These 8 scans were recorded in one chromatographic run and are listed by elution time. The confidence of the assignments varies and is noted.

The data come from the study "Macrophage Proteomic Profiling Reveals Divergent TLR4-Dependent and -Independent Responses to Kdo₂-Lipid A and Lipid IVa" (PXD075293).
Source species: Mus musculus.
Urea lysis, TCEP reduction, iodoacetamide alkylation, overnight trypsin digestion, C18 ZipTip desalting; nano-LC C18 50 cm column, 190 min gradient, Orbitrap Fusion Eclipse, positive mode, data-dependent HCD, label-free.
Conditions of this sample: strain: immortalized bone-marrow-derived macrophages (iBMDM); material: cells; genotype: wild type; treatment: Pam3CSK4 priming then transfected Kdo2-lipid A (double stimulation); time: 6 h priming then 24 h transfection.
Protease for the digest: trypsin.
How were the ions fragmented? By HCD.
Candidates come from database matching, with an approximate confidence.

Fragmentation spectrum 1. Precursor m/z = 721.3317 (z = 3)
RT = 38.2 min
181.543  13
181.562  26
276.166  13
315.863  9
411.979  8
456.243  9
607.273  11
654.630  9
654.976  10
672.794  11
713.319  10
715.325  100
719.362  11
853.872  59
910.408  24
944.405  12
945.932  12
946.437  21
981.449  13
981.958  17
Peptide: EAAALGSHGSC(cam)SSEVEK(cam)ETR
Confidence in the match: unlikely, 20%
Runners-up: EAAALGSHGSC(cam)SSEVE(cam)KETR - unlikely, 10%; EAAALGSHGSC(cam)SSEVEKE(cam)TR - unlikely, 10%
Same sequence; the site is what is uncertain.
Fragment assignments for the leading candidate: prec-H2O+++ = 715.325; y15++ = 853.872; y16++ = 910.408; y17++ 13C = 946.437; y18++ 13C = 981.958; y2 = 276.166; y18++ = 981.449; y17++ = 945.932; y5 = 719.362; y12++ = 713.319; b5 = 456.243

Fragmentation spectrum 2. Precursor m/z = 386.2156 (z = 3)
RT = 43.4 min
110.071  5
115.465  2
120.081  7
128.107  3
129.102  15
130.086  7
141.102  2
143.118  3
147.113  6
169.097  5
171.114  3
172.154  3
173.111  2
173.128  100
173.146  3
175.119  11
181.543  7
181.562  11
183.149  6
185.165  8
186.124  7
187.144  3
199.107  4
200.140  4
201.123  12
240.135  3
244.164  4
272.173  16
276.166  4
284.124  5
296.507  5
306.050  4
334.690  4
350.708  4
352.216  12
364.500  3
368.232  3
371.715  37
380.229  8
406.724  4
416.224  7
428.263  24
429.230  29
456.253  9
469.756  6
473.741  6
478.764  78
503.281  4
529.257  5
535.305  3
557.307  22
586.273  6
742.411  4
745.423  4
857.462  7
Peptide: SIVDK(cam)EGVPR
Confidence in the match: likely, 75%
Fragment assignments: a2 = 173.128; y8++ = 478.764; y6++ = 371.715; y7++ = 429.230; y4 = 428.263; y5 = 557.307; y2 = 272.173; b2 = 201.123; y1 = 175.119; y3++ = 186.124; y8-H2O++ = 469.756; y9++ = 535.305

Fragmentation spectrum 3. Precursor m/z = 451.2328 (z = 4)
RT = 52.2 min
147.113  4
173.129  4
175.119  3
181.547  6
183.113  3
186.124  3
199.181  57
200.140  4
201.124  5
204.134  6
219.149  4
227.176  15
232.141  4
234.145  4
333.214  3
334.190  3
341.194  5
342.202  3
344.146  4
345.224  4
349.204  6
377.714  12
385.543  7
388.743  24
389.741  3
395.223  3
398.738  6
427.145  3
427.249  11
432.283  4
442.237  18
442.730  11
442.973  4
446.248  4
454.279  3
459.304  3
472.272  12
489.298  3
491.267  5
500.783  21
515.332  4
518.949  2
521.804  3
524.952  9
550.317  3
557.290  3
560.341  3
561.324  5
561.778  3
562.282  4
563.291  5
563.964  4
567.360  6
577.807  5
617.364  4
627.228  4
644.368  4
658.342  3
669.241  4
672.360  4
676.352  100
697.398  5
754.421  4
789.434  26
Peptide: not identified

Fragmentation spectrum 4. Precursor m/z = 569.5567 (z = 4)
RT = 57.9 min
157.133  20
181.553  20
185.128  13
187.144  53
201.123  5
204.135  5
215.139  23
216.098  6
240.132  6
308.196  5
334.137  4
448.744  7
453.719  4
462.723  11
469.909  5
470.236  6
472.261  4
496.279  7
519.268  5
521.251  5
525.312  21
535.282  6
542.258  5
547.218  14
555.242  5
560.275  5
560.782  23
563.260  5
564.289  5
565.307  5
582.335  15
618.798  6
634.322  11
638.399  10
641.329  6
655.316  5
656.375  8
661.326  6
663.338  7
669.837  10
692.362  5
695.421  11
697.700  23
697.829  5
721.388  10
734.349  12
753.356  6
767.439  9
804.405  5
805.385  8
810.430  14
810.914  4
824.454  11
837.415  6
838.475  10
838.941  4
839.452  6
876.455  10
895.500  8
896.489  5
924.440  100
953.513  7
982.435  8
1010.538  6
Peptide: LASQAK(cam)PAAVAAENEEIGAHIK
Confidence in the match: possible, 40%
Runners-up: LASQAKPAAVAAENEEIGAH(cam)IK - unlikely, 15%; LASQAKPAAVAAENEEIGAHIK(cam) - unlikely, 5%
Same sequence; the site is what is uncertain.
Fragment assignments for the leading candidate: y20+++ = 697.700; y5 = 525.312; a2 = 157.133; y16++ = 810.430; b2 = 185.128; b8 = 824.454; y6 = 638.399; y21+++ = 721.388; y7 = 767.439; b6 = 656.375; b9 = 895.500; y8++ = 448.744; PAA internal = 240.132; y12++ = 641.329; y9 = 1010.538; y8 = 896.489; prec-NH3++++ = 565.307

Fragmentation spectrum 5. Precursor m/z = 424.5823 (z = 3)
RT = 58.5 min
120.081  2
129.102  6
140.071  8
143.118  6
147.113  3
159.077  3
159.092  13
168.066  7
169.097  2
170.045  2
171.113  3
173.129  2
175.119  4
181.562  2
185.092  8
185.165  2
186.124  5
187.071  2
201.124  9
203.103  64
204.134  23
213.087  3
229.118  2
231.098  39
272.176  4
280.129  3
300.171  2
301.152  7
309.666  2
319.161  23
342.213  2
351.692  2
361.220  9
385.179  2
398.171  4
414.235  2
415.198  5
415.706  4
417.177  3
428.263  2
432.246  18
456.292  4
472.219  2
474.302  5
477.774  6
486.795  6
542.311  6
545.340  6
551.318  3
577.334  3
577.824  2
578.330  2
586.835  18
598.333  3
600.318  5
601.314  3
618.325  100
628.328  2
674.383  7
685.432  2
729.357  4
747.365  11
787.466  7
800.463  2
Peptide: VAEK(cam)LEALSVR
Confidence in the match: probable, 85%
Fragment assignments: y10++ = 586.835; y3 = 361.220; y7 = 787.466; y6 = 674.383; a2 = 143.118; y5 = 545.340; y9-H2O++ = 542.311; y8++ = 486.795; y4 = 474.302; y4-H2O = 456.292; y1 = 175.119; y9++ = 551.318; b2 = 171.113

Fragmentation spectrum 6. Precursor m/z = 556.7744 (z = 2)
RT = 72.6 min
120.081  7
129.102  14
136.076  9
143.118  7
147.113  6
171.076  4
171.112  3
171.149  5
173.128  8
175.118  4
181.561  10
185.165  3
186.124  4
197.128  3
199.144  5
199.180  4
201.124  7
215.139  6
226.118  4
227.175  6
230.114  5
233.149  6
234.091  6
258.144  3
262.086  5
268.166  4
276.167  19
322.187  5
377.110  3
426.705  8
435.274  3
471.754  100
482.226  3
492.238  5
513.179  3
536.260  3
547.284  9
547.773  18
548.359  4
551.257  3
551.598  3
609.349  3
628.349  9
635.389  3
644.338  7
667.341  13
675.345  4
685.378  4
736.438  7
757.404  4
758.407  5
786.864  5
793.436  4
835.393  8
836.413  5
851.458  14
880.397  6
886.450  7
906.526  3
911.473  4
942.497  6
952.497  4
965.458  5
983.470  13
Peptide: C(cam)TDTSIIFR
Confidence in the match: confident, 98%
Fragment assignments: prec-H2O++ = 547.773; y7 = 851.458; immonium F = 120.081; y6 = 736.438; a2 = 234.091; y2 = 322.187; b2 = 262.086; y1 = 175.118; y8 = 952.497; y4 = 548.359; y5 = 635.389; y3 = 435.274; b3 = 377.110

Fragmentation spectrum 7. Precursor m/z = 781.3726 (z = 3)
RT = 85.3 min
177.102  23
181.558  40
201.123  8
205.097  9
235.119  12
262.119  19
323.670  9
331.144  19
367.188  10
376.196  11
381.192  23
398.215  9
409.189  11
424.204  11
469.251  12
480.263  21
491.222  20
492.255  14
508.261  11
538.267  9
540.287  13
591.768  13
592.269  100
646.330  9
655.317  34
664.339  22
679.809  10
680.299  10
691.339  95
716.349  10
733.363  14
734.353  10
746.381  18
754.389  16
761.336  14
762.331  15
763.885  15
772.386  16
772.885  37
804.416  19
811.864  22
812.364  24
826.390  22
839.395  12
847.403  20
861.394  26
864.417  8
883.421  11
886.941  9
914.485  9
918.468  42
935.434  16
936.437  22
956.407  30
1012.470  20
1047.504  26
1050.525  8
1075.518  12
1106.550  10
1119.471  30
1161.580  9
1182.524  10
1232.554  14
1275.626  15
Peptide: unknown

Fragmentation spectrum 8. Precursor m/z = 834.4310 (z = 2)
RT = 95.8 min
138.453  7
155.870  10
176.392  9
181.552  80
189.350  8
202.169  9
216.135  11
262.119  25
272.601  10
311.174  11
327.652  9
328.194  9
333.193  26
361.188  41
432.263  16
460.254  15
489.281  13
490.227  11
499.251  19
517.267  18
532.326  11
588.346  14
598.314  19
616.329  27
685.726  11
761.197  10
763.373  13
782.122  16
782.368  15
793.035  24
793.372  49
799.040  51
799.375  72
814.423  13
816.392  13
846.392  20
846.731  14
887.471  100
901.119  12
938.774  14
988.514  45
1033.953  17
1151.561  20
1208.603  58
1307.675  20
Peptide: GGFVVGYTPSGNPIFR
Confidence in the match: probable, 90%
Fragment assignments: y8 = 887.471; y11 = 1208.603; y9 = 988.514; b4 = 361.188; a4 = 333.193; b3 = 262.119; y12 = 1307.675; y10 = 1151.561; b6 = 517.267; b5 = 460.254; a6 = 489.281; b8-H2O = 763.373; y4 = 532.326